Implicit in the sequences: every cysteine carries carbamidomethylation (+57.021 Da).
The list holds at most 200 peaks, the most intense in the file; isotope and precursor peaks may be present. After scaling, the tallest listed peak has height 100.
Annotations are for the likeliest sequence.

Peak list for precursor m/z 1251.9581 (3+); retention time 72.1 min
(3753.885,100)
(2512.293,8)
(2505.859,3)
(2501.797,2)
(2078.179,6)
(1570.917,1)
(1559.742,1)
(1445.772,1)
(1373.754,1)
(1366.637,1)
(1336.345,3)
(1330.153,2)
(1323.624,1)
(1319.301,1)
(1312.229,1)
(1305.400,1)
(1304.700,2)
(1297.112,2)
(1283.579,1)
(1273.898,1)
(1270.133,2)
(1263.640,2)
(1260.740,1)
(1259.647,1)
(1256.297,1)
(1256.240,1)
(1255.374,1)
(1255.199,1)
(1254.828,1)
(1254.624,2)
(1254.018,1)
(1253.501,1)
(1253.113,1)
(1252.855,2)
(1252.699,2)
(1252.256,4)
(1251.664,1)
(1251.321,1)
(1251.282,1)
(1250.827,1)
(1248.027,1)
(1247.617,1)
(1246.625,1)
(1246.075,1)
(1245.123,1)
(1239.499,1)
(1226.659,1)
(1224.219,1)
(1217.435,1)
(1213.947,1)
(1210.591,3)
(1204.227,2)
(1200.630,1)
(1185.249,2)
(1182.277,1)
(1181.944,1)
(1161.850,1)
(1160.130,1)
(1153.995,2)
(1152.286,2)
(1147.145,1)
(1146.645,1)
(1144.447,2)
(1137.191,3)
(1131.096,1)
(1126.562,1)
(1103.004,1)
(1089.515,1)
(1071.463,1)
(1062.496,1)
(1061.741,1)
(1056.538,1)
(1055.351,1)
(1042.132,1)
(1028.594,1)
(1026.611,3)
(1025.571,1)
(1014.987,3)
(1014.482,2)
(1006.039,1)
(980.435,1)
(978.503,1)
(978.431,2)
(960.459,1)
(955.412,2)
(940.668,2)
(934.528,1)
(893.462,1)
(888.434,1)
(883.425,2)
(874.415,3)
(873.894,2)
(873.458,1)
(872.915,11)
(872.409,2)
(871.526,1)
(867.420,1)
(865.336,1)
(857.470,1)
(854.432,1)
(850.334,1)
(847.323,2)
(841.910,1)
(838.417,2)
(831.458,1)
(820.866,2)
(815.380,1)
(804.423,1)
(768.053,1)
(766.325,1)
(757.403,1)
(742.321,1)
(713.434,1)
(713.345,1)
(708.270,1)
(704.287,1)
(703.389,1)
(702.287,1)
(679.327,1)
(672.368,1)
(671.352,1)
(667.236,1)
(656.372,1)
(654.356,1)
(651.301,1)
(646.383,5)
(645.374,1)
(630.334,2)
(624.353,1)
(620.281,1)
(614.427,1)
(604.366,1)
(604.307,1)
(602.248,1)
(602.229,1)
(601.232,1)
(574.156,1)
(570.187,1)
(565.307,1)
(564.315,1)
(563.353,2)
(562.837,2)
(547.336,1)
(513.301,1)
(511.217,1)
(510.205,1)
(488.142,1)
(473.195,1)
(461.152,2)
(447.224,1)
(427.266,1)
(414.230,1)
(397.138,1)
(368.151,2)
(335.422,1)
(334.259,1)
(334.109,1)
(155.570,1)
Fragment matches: 645.37 y5 | 871.53 y7 +LL | 562.84 y10^2 +VGP | 934.53 y17^2 | 2078.18 y19 +PI | 1146.65 y21^2 +VD | 488.14 b4 | 601.23 b5 +L | 702.29 b6 +T | 865.34 b7 +Y | 978.43 b8 +L | 847.32 b7-H2O | 3753.89 prec | 1147.15 y21^2 iso1
Ranking:
* DPDCLTYLYYSAVDPIRDTNSGLVGPLLICKPK, probability 90%
Share of listed intensity explained: 39%
Bonds covered: 11 of 32
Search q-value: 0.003

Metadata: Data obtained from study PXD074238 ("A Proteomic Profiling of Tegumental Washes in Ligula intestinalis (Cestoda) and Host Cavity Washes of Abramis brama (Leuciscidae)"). Sample details: extract: PBS wash with protease inhibitors. Proteolysis was carried out with trypsin. Acquisition was done on timsTOF Pro.